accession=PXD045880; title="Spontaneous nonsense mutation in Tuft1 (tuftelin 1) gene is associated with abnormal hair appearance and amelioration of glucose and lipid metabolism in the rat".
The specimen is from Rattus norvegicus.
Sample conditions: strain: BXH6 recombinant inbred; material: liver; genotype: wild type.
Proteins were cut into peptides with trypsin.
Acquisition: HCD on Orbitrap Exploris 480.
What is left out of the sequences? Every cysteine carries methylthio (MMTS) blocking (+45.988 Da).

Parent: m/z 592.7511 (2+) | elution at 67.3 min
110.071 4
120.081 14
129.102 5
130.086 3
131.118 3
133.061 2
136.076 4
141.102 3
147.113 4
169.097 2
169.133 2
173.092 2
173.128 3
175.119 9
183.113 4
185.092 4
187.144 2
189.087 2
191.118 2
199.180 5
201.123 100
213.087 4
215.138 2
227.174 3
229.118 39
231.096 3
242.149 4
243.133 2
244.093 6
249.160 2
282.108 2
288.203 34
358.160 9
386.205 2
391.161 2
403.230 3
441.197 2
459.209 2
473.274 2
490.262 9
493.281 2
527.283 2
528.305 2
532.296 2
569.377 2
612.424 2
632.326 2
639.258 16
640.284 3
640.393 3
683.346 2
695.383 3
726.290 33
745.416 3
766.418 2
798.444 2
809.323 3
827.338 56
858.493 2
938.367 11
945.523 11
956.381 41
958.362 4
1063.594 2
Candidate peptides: {"DLETSCSDIR": "99%"}
Calculated mass: 1183.4849 Da; Precursor error: +2.3 ppm; Matched intensity: 73%; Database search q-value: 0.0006; Measured neutral mass: 1183.488 Da
Assigned peaks: 175.119: y(1), 189.087: internal TS, 201.123: a(2), 213.087: internal ET-H2O, 215.138: internal LE-CO, 229.118: b(2), 231.096: internal ET, 243.133: internal LE, 288.203: y(2), 358.160: b(3), 386.205: y(3)-NH3, 403.230: y(3), 441.197: b(4)-H2O, 459.209: b(4), 490.262: y(4), 639.258: y(5), 726.290: y(6), 809.323: y(7)-H2O, 827.338: y(7), 938.367: y(8)-H2O, 956.381: y(8)